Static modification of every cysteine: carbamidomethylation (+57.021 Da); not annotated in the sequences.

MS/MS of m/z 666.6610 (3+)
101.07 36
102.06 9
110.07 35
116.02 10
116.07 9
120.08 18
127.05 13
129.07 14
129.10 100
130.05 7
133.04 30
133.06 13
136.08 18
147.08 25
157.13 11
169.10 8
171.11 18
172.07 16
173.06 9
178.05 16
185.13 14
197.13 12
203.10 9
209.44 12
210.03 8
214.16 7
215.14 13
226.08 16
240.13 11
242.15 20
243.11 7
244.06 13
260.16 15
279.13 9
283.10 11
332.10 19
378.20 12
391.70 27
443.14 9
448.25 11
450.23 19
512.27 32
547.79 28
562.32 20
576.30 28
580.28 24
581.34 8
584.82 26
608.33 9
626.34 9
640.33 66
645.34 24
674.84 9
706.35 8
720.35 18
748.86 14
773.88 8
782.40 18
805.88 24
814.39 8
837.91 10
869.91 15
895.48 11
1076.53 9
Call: M(ox)REIVHLQAGQCGNQIGA (70%); or M(ox)REIVHIQAGQCGNQIGA (25%)
I/L variants: identical fragment masses.
Peak identities, taking the likeliest candidate:
ion	m/z
Imm-Q	101.07
Imm-E	102.06
Imm-H	110.07
y2-H2O	129.07
Imm-C(cam)	133.04
y2	147.08
y3-H2O	242.15
y3	260.16
internal CGN	332.10
b6++	391.70
b7++	448.25
b8++	512.27
b9++	547.79
b10++	576.30
b5-CH4SO	581.34
b11++	640.33
b5	645.34
b12++	720.35
b13++	748.86
b6	782.40
b14++	805.88
b15++	869.91
b7	895.48

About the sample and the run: This one is from Macrostomum lignano. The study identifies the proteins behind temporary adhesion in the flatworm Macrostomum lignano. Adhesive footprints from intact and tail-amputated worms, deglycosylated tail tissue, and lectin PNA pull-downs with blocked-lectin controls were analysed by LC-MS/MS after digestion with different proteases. Experimental condition: strain: DV1; material: tail tissue; extract: deglycosylated. The sample was digested using Lys-N. Spectra from Q Exactive, fragmentation method HCD.